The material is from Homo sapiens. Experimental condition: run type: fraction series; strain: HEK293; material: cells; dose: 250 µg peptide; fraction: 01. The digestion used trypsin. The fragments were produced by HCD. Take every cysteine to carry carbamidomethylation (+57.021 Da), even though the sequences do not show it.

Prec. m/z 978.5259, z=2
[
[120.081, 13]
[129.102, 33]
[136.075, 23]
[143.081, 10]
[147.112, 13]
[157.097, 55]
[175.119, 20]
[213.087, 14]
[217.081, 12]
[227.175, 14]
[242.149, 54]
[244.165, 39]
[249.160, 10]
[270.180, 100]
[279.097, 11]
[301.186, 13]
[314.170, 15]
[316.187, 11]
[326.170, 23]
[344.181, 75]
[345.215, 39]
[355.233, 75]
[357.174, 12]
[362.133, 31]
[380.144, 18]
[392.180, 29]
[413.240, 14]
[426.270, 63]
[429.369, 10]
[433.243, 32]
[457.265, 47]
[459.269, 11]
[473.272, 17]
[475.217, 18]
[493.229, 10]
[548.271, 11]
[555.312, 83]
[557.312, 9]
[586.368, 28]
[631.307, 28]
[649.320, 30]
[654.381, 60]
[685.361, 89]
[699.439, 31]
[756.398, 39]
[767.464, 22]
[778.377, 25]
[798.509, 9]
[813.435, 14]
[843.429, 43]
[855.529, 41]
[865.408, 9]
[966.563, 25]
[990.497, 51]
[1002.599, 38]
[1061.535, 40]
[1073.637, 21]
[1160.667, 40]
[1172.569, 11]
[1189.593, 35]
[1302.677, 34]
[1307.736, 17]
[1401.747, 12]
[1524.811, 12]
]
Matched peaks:
m/z 147.112: y1 +K
m/z 244.165: y2 +P
m/z 345.215: y3 +T
m/z 473.272: y4 +Q
m/z 699.439: y6 +IL
m/z 798.509: y7 +V
m/z 855.529: y8 +G
m/z 1002.599: y9 +F
m/z 1073.637: y10 +A
m/z 1160.667: y11 +S
m/z 1307.736: y12 +F
m/z 157.097: b1 +[Carbamyl]-L
m/z 270.180: b2 +L
m/z 433.243: b3 +Y
m/z 548.271: b4 +D
m/z 649.320: b5 +T
m/z 631.307: b5-H2O
m/z 778.377: b6-H2O
m/z 865.408: b7-H2O
m/z 129.102: a1
m/z 355.233: int. ILQ
m/z 362.133: int. YDT-H2O
m/z 380.144: int. YDT
m/z 392.180: int. LYD
m/z 493.229: int. LYDT
m/z 120.081: immonium F
m/z 136.075: immonium Y
Best candidate: [Carbamyl]-LLYDTFSAFGVILQTPK
Confidence: 99%
Competing matches: nothing close
Modified residues: carbamylation on the N-terminus; Elemental formula: C93H142N20O26; Error: -1.6 ppm; Explained intensity: 44%; Bonds covered: 15 of 16; From protein: Splicing factor 3B subunit 4 (SF3B4, Q15427); Protein's organism: Homo sapiens; Neutral mass: 1955.037 Da; Order not shown by the fragments: none